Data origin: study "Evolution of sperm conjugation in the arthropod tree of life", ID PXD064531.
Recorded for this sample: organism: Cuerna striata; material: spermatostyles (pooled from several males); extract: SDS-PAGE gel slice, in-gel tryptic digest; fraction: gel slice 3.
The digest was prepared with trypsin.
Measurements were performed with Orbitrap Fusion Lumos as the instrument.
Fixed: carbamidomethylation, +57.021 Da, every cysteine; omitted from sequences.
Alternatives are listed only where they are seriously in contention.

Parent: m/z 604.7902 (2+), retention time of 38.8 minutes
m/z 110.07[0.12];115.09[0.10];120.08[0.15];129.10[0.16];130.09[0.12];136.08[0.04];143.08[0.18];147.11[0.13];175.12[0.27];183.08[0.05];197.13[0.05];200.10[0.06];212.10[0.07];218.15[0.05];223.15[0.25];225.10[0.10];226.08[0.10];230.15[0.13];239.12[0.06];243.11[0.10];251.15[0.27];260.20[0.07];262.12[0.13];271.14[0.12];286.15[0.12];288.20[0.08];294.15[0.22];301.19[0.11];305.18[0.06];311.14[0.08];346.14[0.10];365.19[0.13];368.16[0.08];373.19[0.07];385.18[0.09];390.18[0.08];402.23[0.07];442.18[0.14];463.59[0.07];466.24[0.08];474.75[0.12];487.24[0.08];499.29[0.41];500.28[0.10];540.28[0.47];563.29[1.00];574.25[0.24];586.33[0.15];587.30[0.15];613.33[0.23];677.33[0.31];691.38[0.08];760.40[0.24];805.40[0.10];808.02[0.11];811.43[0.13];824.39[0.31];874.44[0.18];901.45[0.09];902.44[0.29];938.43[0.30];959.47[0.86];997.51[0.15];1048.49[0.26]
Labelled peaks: y1 147.11 | y2 218.15 | y3 365.19 | y4 466.24 | y5 563.29 | y6 677.33 | y7 824.39 | y8 938.43 | b2 143.08 | b3 271.14 | b4 385.18 | y1-H2O 129.10 | y1-NH3 130.09 | y3-CH4SO 301.19 | y5-CH4SO 499.29 | y6-CH4SO 613.33 | y7-CH4SO 760.40 | y8-CH4SO 874.44 | y9-H2O 1048.49 | b4-NH3 368.16 | a2 115.09 | int. PTM[+15.9949] 346.14 | int. QNF 390.18 | Imm-F 120.08
Call: AAQNFNPTM[+15.9949]AK [0.99]
Elemental formula: C51H81N15O17S; Calculated monoisotopic mass: 1207.5656 Da; Share of listed intensity explained: 45%; Bonds covered: 9 of 10; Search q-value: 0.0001; Protein match: Succinyl-CoA:3-ketoacid-coenzyme A transferase (g.39555, A0A1B6GFN6); Order not shown by the fragments: none